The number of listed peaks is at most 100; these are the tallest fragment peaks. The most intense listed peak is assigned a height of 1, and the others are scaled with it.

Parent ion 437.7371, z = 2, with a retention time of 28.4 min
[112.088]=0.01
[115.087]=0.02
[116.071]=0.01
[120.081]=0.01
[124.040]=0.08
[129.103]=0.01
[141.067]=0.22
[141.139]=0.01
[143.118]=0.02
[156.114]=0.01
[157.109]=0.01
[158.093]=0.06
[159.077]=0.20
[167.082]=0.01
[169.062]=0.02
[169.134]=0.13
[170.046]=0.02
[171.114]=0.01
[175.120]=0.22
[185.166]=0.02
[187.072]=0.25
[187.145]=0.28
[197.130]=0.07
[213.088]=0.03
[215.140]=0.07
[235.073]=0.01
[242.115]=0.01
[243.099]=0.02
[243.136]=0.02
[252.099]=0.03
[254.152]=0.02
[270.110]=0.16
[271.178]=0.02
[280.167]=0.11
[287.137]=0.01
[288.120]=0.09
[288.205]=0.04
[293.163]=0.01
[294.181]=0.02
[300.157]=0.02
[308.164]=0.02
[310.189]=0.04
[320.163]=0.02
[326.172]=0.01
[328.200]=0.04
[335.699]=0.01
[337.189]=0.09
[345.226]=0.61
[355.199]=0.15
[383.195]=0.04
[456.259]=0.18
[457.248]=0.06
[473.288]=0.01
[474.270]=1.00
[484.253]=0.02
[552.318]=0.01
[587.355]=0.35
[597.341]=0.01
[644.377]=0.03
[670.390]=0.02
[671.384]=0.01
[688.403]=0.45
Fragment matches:
y1 +R 175.120
y2 +L 288.205
y3 +G 345.226
y4 +Q[Deamidated] 474.270
y5 +I 587.355
y5++ 294.181
y6 +T 688.403
b2 +GE 187.072
b3 +T 288.120
y1-H2O 157.109
y1-NH3 158.093
y2-NH3 271.178
y3-NH3 328.200
y4-H2O 456.259
y4-NH3 457.248
y6-H2O 670.390
y6-H2O++ 335.699
b2-H2O 169.062
b3-H2O 270.110
b4-H2O 383.195
a2 159.077
internal GL-CO 143.118
internal GL 171.114
internal TI-CO 187.145
internal TI-H2O 197.130
internal TI 215.140
internal IQ[Deamidated] 243.136
internal IQ[Deamidated]G 300.157
imm. R-NH3 112.088
Best match: GETIQ[Deamidated]GLR
ID confidence: 0.99
Other candidates: none
Modified residues: deamidation on Q5 | Elemental formula: C36H63N11O14 | Precursor error: +4.6 ppm | Intensity explained: 78% | Bond coverage: 6 of 7 | Protein: Translation initiation factor eIF2B subunit alpha (EIF2B1, Q14232) | Protein positions: 39-46 | Taxon: Homo sapiens | Residues the ladder does not order: G1-E2

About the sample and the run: Sample from Homo sapiens. Peptides were generated by digestion with trypsin. Peptides were fragmented with HCD.